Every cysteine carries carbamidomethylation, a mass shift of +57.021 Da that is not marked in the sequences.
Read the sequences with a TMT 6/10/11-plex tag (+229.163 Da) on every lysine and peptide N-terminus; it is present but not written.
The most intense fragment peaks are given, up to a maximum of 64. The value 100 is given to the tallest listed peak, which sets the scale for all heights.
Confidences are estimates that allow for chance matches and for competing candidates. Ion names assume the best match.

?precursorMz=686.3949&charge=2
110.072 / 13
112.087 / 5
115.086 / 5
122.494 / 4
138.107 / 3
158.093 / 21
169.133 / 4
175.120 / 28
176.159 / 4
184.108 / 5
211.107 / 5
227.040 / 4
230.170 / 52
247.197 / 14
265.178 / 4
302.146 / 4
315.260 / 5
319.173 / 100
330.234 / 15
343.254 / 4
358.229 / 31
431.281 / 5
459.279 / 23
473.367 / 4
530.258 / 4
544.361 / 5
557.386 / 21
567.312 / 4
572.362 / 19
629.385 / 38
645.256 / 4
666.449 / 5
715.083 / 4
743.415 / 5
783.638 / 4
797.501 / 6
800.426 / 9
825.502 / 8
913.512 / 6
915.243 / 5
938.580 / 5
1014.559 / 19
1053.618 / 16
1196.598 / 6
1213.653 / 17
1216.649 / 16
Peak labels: 175.120 is y1 +R, 319.173 is y3 +SG, 800.426 is y8, 913.512 is y9 +L, 1014.559 is y10 +T, 358.229 is b1 +Q, 459.279 is b2 +T, 572.362 is b3 +L, 629.385 is b4 +G, 825.502 is b6 +PV, 938.580 is b7 +L, 1053.618 is b8 +D, 158.093 is y1-NH3, 302.146 is y3-NH3, 530.258 is y5-NH3, 330.234 is a1, 431.281 is a2, 544.361 is a3, 112.087 is R-NH3 immonium, 230.170 is tag ion
Sequence: QTLGPVLDSGR
Confidence: 99%
Modifications: only the fixed ones | Calculated monoisotopic mass: 1370.7721 Da | Share of listed intensity explained: 70% | Order taken from the database: P5-V6, S9-G10

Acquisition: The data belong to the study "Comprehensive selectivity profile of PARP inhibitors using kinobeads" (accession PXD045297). The material is from Homo sapiens. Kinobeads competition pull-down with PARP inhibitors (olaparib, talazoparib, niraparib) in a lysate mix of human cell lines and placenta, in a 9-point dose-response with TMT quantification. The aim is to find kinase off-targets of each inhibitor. Recorded for this sample: material: lysate mix of HEK293, K-562, HepG2 cells and placenta; method: kinobeads pull-down, TMT labelled. Enzymatic digestion was performed using trypsin.